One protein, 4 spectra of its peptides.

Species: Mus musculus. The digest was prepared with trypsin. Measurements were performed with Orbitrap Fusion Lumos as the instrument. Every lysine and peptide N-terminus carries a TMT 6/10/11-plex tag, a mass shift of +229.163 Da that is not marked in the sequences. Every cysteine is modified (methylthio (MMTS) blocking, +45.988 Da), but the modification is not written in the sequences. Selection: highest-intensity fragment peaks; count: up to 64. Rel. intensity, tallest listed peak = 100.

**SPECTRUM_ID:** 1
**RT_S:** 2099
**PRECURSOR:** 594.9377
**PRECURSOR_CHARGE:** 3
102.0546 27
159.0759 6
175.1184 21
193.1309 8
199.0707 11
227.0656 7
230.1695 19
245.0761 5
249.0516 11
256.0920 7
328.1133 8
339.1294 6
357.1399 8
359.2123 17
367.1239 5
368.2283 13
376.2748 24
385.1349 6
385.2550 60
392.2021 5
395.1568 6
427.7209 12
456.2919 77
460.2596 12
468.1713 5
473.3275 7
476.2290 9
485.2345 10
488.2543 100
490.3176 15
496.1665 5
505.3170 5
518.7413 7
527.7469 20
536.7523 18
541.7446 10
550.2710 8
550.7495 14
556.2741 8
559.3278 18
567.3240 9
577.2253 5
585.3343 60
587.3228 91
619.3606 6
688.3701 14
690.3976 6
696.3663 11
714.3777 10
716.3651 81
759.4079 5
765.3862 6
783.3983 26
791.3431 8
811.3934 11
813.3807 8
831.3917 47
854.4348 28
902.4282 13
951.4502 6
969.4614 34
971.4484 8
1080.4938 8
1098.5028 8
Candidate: EEVEDAS[+79.9663]EEAPLR (confident, 99%)
Interpreted peaks:
  102.0546 immonium E
  175.1184 y(1)
  193.1309 y(3) 2+
  227.0656 int(ED-H2O)
  230.1695 whole tag
  245.0761 int(ED)
  359.2123 b(1)
  368.2283 y(3)-NH3
  385.2550 y(3)
  392.2021 y(7)-H3PO4 2+
  427.7209 y(8)-H3PO4 2+
  456.2919 y(4)
  460.2596 a(2)
  485.2345 y(9)-H3PO4 2+
  488.2543 b(2)
  559.3278 a(3)
  567.3240 y(5)-H2O
  585.3343 y(5)
  587.3228 b(3)
  688.3701 a(4)
  696.3663 y(6)-H2O
  714.3777 y(6)
  716.3651 b(4)
  783.3983 y(7)-H3PO4
  813.3807 b(5)-H2O
  831.3917 b(5)
  854.4348 y(8)-H3PO4
  902.4282 b(6)
  969.4614 y(9)-H3PO4
  971.4484 b(7)-H3PO4
  1098.5028 y(10)-H3PO4

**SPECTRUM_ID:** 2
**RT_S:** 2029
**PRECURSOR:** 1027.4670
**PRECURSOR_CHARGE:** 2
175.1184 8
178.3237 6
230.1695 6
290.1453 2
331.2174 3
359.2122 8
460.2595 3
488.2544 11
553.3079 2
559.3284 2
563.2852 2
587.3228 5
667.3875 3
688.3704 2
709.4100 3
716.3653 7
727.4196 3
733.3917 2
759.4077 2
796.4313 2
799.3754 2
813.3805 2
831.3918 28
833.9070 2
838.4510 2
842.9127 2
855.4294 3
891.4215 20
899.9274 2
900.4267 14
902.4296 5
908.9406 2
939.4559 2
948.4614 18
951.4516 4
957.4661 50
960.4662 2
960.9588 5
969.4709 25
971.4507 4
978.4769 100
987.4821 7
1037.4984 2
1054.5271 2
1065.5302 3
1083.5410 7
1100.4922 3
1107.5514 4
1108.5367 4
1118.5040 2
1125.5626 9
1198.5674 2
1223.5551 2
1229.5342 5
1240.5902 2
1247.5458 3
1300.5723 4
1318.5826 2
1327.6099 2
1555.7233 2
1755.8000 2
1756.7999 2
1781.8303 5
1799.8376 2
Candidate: EEVEDAS[+79.9663]EEAPLRDR (confident, 99%)
Interpreted peaks:
  175.1184 y(1)
  230.1695 whole tag
  290.1453 y(2)
  331.2174 a(1)
  359.2122 b(1)
  460.2595 a(2)
  488.2544 b(2)
  559.3284 y(4)
  563.2852 y(10)-H3PO4 2+
  587.3228 b(3)
  688.3704 a(4)
  709.4100 y(6)-H2O
  716.3653 b(4)
  727.4196 y(6)
  799.3754 y(14)-H3PO4 2+
  813.3805 b(5)-H2O
  831.3918 b(5)
  833.9070 b(13)-H3PO4 2+
  838.4510 y(7)-H2O
  891.4215 b(14)-H3PO4 2+
  902.4296 b(6)
  971.4507 b(7)-H3PO4
  978.4769 parent-H3PO4 2+
  1054.5271 y(9)-H3PO4
  1100.4922 b(8)-H3PO4
  1125.5626 y(10)-H3PO4
  1229.5342 b(9)-H3PO4
  1240.5902 y(11)-H3PO4
  1300.5723 b(10)-H3PO4
  1781.8303 b(14)-H3PO4

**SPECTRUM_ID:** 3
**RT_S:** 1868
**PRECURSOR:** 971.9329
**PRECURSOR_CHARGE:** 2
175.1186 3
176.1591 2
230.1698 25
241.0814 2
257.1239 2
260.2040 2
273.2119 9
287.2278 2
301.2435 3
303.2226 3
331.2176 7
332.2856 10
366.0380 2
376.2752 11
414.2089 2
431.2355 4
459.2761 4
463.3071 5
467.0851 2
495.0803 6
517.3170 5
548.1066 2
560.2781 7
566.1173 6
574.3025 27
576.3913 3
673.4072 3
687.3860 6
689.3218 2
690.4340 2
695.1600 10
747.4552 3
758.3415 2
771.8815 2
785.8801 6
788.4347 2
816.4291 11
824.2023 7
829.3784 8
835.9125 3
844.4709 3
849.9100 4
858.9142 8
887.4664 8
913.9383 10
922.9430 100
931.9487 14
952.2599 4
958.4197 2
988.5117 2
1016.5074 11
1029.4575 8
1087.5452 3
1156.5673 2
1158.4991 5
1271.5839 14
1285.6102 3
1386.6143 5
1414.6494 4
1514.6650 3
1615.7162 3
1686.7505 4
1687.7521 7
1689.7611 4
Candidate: TQDIEAEAS[+79.9663]EERQQ (confident, 99%)
Interpreted peaks:
  230.1698 whole tag
  257.1239 y(2)-H2O
  303.2226 a(1)
  331.2176 b(1)
  414.2089 y(3)-NH3
  431.2355 y(3)
  459.2761 b(2)
  560.2781 y(4)
  574.3025 b(3)
  687.3860 b(4)
  689.3218 y(5)
  758.3415 y(6)-H3PO4
  785.8801 b(12)-H3PO4 2+
  788.4347 a(5)
  816.4291 b(5)
  829.3784 y(7)-H3PO4
  849.9100 b(13)-H3PO4 2+
  887.4664 b(6)
  922.9430 parent-H3PO4 2+
  958.4197 y(8)-H3PO4
  988.5117 a(7)
  1016.5074 b(7)
  1029.4575 y(9)-H3PO4
  1087.5452 b(8)
  1156.5673 b(9)-H3PO4
  1158.4991 y(10)-H3PO4
  1271.5839 y(11)-H3PO4
  1285.6102 b(10)-H3PO4
  1386.6143 y(12)-H3PO4
  1414.6494 b(11)-H3PO4
  1514.6650 y(13)-H3PO4

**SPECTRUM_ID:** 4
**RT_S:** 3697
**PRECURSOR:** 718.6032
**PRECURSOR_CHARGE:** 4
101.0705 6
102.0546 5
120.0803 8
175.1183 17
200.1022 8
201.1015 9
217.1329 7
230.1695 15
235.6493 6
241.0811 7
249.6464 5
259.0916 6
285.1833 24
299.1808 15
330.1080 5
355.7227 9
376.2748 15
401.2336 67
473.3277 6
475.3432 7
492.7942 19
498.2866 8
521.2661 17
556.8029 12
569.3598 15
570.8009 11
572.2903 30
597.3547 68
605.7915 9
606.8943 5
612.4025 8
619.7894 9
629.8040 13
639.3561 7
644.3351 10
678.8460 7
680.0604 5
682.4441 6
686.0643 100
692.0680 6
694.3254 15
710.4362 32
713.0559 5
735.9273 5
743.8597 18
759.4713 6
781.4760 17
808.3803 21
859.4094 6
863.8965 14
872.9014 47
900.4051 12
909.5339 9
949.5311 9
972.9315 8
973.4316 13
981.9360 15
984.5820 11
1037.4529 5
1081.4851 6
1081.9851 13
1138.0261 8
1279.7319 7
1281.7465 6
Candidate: GNPVIAQW[+31.9898]EEVEDASEEAPLRDR (fairly confident, 90%)
Interpreted peaks:
  101.0705 immonium Q
  102.0546 immonium E
  175.1183 y(1)
  200.1022 int(AQ)
  230.1695 whole tag
  241.0811 int(EE-H2O)
  259.0916 int(EE)
  401.2336 b(2)
  498.2866 b(3)
  569.3598 a(4)
  572.2903 y(10) 2+
  597.3547 b(4)
  629.8040 y(11) 2+
  639.3561 y(5)-NH3
  682.4441 a(5)
  694.3254 y(12) 2+
  710.4362 b(5)
  743.8597 y(13) 2+
  781.4760 b(6)
  808.3803 y(14) 2+
  863.8965 y(15)-H2O 2+
  872.9014 y(15) 2+
  909.5339 b(7)
  972.9315 y(16)-H2O 2+
  973.4316 y(16)-NH3 2+
  981.9360 y(16) 2+
  1037.4529 y(17)-NH3 2+
  1081.4851 y(18) 2+
  1081.9851 y(18) 2+ M+1
  1138.0261 y(19) 2+

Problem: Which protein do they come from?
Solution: Isoform 2 of Sarcalumenin (Srl, Q7TQ48-1).

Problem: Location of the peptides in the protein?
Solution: TQDIEAEASEERQQ (434-447), GNPVIAQWEEVEDASEEAPLRDR (450-472), EEVEDASEEAPLR (458-470), EEVEDASEEAPLRDR (458-472).

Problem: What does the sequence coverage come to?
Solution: Coverage: 37 of 910 residues, 4%.